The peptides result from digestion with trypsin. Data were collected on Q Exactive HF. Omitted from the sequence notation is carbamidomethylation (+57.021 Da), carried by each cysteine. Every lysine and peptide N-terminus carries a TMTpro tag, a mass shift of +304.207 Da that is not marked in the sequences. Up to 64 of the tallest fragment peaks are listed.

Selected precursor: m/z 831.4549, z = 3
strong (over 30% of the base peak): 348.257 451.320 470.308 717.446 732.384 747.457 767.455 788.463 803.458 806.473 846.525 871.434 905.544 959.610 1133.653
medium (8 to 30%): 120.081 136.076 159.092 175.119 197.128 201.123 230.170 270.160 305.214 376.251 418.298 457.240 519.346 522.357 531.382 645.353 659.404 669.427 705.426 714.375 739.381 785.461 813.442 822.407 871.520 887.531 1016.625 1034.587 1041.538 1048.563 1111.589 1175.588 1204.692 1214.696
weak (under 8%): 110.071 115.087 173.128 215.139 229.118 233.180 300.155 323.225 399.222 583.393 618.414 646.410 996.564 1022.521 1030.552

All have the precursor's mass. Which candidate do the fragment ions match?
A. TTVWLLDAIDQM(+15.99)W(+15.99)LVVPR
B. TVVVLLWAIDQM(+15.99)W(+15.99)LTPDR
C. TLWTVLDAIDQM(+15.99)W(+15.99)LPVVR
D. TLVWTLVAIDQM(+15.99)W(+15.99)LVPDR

(C)
The b and y ions that match come to 8 for A, 1 for B, 11 for C and 4 for D.

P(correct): 90%
Explained peaks: 806.473 (b4); 470.308 (y4); 905.544 (b5); 1133.653 (b7); 788.463 (b4-H2O); 887.531 (b5-H2O); 705.426 (b3); 175.119 (y1); 1204.692 (b8); 1111.589 (y9-CH4SO); 305.214 (intact tag); 519.346 (b2); 785.461 (y6); 159.092 (imm(W)); 1175.588 (y9); 583.393 (y5); 399.222 (internal VLDA); 996.564 (y8-CH4SO); 300.155 (internal LDA)